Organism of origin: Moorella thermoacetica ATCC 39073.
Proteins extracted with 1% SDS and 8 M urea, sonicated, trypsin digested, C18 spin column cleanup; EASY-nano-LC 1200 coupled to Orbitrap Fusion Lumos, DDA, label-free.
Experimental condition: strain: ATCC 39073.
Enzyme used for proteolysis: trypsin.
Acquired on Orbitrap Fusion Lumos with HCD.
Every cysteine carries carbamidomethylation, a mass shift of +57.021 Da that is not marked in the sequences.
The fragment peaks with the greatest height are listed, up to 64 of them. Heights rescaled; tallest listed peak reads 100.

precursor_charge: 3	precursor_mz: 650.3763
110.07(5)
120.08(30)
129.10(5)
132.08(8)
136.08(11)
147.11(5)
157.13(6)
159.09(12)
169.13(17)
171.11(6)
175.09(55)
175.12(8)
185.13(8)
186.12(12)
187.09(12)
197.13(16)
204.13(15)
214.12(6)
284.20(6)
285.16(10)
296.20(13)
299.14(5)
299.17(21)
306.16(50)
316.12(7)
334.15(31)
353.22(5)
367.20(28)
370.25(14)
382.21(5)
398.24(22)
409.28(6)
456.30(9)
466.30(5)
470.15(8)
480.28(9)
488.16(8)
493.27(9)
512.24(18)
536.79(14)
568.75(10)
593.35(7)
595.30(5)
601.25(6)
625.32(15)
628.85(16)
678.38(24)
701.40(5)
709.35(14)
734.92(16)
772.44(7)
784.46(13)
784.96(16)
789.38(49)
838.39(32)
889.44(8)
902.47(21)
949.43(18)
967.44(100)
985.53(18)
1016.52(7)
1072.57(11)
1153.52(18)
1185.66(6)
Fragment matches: imm(H) at 110.07 | y(1) at 175.12 | b(5) at 382.21 | y(4) at 456.30 | y(9)(2+) at 493.27 | y(10)(2+) at 536.79 | y(5) at 593.35 | y(12)(2+) at 628.85 | y(13)(2+) at 678.38 | y(14)(2+) at 734.92 | y(15)(2+) at 784.46 | y(15)(2+)+i at 784.96 | y(9) at 985.53 | y(10) at 1072.57 | y(11) at 1185.66
Sequences that fit:
1. GGAPVVIVALSPTHGHPALR (very strong)
Elemental formula: C88H145N27O23
Precursor mass error: +3.3 ppm
Explained intensity: 18%
Cleavages seen: 10 of 19
Source protein: Nitroreductase (Moth_1834, Q2RHF5)
Residues: 91-110
Organism: Moorella thermoacetica
Observed mass: 1948.107 Da
Specificity: one end was not made by the enzyme
Order not fixed by the main ion series: G1-V5, P12-G15, P17-L19